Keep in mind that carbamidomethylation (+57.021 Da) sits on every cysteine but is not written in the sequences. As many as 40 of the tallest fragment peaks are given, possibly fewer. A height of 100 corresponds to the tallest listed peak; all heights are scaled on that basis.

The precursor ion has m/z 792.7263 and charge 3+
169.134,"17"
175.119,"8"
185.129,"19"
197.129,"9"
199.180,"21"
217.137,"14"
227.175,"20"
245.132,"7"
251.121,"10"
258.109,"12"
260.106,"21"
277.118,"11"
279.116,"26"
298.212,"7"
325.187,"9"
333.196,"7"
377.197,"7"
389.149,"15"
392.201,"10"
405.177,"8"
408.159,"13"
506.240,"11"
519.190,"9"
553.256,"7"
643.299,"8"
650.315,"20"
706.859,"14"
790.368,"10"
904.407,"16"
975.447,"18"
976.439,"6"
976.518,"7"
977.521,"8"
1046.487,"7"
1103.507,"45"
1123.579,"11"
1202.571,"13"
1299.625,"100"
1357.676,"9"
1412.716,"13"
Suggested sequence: LAMQEFMILPVGAANFHEAMR
Chance of being right: 0.99
Next best: none close
Formula: C106H166N28O28S3; Monoisotopic mass: 2375.1588 Da; Precursor error: -0.7 ppm; Stretches of unproven order: L1-A2, M3-I8, A19-M20
Assignments:
m/z 169.13: PV-CO internal
m/z 175.12: y1
m/z 185.13: b2
m/z 197.13: PV internal
m/z 199.18: IL-CO internal
m/z 217.14: MI-CO internal
m/z 227.18: IL internal
m/z 245.13: MI internal
m/z 251.12: FM-CO internal
m/z 258.11: QE internal
m/z 260.11: MQ internal
m/z 277.12: EF internal
m/z 279.12: FM internal
m/z 325.19: PVGA internal
m/z 377.20: y3
m/z 389.15: MQE internal
m/z 392.20: FMI internal
m/z 405.18: QEF internal
m/z 408.16: EFM internal
m/z 506.24: y4
m/z 643.30: y5
m/z 650.32: y12^2+
m/z 706.86: y13^2+
m/z 790.37: y6
m/z 904.41: y7
m/z 975.45: y8
m/z 1046.49: y9
m/z 1103.51: y10
m/z 1202.57: y11
m/z 1299.63: y12
m/z 1412.72: y13

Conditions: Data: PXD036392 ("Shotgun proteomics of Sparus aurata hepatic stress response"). The sample material stems from Sparus aurata. Proteolysis was carried out with trypsin. MS/MS acquired on Q Exactive.